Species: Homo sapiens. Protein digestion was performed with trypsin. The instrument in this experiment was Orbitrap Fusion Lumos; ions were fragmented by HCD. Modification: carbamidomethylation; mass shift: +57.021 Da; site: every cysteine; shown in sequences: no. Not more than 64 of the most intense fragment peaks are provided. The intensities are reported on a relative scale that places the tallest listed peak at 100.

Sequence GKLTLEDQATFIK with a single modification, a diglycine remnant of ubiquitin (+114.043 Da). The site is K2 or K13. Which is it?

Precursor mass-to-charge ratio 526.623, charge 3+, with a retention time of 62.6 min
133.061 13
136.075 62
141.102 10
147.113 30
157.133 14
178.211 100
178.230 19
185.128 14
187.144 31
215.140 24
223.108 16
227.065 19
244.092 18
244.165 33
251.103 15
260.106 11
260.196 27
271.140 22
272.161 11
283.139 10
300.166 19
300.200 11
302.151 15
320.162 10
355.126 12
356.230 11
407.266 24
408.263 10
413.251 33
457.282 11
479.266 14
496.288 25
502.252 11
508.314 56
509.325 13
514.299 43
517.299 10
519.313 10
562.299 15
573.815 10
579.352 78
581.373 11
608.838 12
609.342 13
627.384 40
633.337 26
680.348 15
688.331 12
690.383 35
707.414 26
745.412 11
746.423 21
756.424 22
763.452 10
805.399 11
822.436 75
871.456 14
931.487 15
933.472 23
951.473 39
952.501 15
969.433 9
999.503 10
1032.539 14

The fragment evidence, y4 at 508.314, y5 at 579.352 and y7 at 822.436, agrees with K2 but not with K13. K2 is the site: GK[GG]LTLEDQATFIK.

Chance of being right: 0.99
Ion assignments:
147.113: y1
260.196: y2
407.266: y3
508.314: y4
579.352: y5
707.414: y6
822.436: y7
951.473: y8
300.166: b2
413.251: b3
514.299: b4
627.384: b5
756.424: b6
871.456: b7
999.503: b8
690.383: y6-NH3
805.399: y7-NH3
933.472: y8-H2O
283.139: b2-NH3
496.288: b4-H2O
187.144: internal LT-CO
215.140: internal LT
244.092: internal DQ
302.151: internal ATF-H2O
320.162: internal ATF
356.230: internal K[GG]L